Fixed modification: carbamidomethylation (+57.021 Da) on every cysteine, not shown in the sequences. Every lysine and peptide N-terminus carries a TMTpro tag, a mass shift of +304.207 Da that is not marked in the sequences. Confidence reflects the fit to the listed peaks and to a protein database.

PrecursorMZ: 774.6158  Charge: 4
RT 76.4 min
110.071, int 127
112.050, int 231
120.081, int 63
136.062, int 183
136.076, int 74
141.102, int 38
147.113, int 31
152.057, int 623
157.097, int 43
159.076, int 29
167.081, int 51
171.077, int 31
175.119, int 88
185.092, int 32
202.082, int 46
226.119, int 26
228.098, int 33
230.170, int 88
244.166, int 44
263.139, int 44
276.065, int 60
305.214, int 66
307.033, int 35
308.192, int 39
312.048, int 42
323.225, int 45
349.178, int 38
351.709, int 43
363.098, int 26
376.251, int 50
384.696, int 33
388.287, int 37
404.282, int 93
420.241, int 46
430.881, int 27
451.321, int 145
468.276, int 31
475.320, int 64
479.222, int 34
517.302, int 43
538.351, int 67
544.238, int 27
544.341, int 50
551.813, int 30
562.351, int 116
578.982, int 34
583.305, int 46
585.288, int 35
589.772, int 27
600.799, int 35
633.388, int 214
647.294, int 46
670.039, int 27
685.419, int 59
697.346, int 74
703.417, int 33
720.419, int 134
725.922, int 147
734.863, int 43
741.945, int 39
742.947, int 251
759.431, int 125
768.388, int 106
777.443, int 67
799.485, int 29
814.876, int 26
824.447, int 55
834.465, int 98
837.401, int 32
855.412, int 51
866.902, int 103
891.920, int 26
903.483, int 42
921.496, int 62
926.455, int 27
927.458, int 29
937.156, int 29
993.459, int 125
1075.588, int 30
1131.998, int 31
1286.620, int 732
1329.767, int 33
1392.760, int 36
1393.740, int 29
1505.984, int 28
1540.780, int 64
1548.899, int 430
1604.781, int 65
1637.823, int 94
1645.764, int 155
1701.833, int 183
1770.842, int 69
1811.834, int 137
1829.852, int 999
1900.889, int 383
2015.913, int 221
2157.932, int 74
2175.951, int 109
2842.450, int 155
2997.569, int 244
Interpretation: VASASGGSCDAPSPFNHRPGRPYCPF
Conf.: 0.90
Precursor mass error: -3.9 ppm
Matched intensity: 26%
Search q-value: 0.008
Protein: Drebrin (Dbn1, Q07266)
Precursor neutral mass: 3094.434 Da
Order not shown by the fragments: C9-N16, H17-R18, P19-C24, P25-F26
Fragment annotation:
y2	263.139
y8	993.459
y10	1286.620
b1	404.282
b2	475.320
b3	562.351
b4	633.388
b5	720.419
b6	777.443
b7	834.465
b8	921.496
y15-NH3	1811.834
y18-NH3	2157.932
b3-H2O	544.341
b6-H2O	759.431
b8-H2O	903.483
internal SGG	202.082
internal SCD	363.098
imm(H)	110.071
imm(F)	120.081
imm(Y)	136.076
whole tag	305.214

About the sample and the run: Taxonomy: Rattus norvegicus. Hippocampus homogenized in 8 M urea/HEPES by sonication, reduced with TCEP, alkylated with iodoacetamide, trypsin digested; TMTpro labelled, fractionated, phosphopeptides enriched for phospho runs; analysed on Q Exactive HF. Experimental condition: material: hippocampus; time: young adult (8 weeks old at start); extract: phosphopeptide enrichment; tmt mix: ethanol gavage and water gavage rats; fraction: 10. Peptides were generated by digestion with trypsin. These spectra were measured on Q Exactive HF.